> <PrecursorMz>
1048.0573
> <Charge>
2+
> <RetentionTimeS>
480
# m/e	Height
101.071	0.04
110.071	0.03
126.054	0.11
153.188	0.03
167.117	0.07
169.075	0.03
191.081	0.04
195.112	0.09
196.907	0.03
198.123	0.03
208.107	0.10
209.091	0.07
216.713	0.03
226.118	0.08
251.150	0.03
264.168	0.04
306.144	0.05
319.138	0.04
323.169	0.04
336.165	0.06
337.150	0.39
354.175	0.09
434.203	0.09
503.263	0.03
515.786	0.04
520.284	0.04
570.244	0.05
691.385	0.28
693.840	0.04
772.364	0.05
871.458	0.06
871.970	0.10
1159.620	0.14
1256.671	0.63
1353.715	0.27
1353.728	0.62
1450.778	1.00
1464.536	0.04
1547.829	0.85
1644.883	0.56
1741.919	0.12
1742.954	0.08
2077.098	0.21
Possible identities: {"QPQPPPPPPPATAQPPPGAPR": "90%"}
Modifications: none
Molecular formula: C96H147N27O26
Theoretical neutral mass: 2094.1011 Da
Precursor error: -0.5 ppm
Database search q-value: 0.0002
Neutral mass: 2094.100 Da
Annotation: 691.385 -> y7; 1159.620 -> y12; 1256.671 -> y13; 1353.728 -> y14; 1450.778 -> y15; 1547.829 -> y16; 1644.883 -> y17; 1741.919 -> y18; 226.118 -> b2; 354.175 -> b3; 208.107 -> b2-H2O; 209.091 -> b2-NH3; 336.165 -> b3-H2O; 337.150 -> b3-NH3; 434.203 -> b4-NH3; 101.071 -> a1; 198.123 -> a2; 167.117 -> internal-PP-CO; 195.112 -> internal-PP; 323.169 -> internal-PQP

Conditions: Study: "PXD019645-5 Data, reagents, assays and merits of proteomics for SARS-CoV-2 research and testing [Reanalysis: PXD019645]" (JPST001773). The protein sample was treated with trypsin for digestion. Measured on Orbitrap Fusion Lumos.